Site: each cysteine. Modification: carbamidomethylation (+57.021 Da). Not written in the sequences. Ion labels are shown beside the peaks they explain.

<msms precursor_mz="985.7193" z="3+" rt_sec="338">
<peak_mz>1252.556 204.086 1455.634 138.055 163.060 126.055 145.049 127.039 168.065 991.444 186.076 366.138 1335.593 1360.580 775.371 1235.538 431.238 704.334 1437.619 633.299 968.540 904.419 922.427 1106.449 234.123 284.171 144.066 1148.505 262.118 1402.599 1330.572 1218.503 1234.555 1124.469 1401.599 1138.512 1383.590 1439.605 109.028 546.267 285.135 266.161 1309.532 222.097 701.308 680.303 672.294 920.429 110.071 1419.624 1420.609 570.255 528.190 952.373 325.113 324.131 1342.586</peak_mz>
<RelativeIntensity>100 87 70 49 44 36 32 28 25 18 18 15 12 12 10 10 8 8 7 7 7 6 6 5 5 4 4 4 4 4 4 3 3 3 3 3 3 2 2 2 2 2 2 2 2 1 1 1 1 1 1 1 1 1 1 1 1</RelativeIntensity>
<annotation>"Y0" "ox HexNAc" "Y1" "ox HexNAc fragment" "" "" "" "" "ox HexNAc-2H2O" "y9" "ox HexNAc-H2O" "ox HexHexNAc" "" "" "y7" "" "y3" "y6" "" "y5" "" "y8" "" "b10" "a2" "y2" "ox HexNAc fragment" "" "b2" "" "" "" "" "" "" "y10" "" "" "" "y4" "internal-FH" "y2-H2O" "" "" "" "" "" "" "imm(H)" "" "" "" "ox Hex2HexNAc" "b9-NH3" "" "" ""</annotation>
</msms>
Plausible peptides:
  N[+1702.5813]FSEAASDFHK	0.90
Modified residues: an N-glycan of composition HexNAc2Hex8 on N1
Elemental formula: C119H183N17O69
Observed mass: 2954.136 Da
Residues the ladder does not order: none

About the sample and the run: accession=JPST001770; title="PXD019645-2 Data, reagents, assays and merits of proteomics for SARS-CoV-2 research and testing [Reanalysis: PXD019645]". Enzymatic digestion was performed using trypsin. Data were collected on Orbitrap Fusion Lumos.